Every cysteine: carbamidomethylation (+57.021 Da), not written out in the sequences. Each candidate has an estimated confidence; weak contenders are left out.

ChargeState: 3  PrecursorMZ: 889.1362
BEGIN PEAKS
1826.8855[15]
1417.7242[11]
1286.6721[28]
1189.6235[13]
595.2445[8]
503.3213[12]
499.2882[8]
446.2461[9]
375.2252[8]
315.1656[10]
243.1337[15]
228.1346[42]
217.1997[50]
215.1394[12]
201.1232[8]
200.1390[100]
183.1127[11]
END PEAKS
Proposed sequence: NILSNLAIFDFDLTEDDILKLDK
Conf.: 90%
Could also be: none in contention
Mods: none; Elemental formula: C121H193N27O40; Calculated monoisotopic mass: 2664.3898 Da; Protein match: Aldo/keto reductase (IGS65_003940, A0AAX1K4Q6); Residues: 243-265; Order not fixed by the main ion series: N1-I2, L3-I8, F9-F11, D12-L13, T14-L19, L21-K23
Fragment ions:
BEGIN PEAKS
1826.8855[15] (y15)
1417.7242[11] (y12)
1286.6721[28] (?)
1189.6235[13] (y10)
595.2445[8] (?)
503.3213[12] (y4)
499.2882[8] (?)
446.2461[9] (?)
375.2252[8] (y3)
315.1656[10] (int(LSN))
243.1337[15] (?)
228.1346[42] (b2)
217.1997[50] (?)
215.1394[12] (int(LT))
201.1232[8] (int(LS))
200.1390[100] (a2)
183.1127[11] (int(LS-H2O))
END PEAKS

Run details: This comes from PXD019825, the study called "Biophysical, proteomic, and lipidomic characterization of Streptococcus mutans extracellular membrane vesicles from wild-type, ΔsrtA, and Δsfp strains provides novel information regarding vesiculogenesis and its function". Sample source (organism): Streptococcus mutans serotype C. Experimental condition: material: cytoplasmic membrane; medium: Terleckyj defined medium; genotype: srtA deletion. Protein digestion was performed with trypsin. Instrument = Q Exactive HF.